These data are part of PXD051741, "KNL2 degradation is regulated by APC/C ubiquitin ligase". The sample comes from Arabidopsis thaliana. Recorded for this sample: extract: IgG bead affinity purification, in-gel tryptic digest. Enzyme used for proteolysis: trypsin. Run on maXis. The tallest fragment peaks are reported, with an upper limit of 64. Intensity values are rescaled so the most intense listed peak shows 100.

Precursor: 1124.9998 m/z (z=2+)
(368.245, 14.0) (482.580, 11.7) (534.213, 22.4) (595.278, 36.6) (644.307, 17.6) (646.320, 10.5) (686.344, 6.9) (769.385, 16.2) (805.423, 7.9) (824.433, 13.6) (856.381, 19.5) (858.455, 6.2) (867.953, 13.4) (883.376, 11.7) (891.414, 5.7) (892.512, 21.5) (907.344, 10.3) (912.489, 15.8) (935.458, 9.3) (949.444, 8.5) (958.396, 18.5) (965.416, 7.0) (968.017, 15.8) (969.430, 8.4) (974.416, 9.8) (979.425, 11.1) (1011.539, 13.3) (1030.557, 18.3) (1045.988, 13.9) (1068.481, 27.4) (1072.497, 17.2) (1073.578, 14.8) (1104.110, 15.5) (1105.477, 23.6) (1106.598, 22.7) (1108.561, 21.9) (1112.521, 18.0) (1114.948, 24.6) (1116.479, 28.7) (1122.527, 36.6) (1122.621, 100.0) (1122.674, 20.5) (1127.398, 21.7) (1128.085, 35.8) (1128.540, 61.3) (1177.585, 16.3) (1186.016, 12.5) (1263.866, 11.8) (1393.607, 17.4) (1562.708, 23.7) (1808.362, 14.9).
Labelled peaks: 595.278 (y5), 644.307 (b5), 856.381 (b7), 1068.481 (y9), 1116.479 (precursor-NH3++), 1393.607 (y12)
Ranking:
  YLTEHPDPNNENMVGYNNK, probability 0.60
  something else, probability 0.40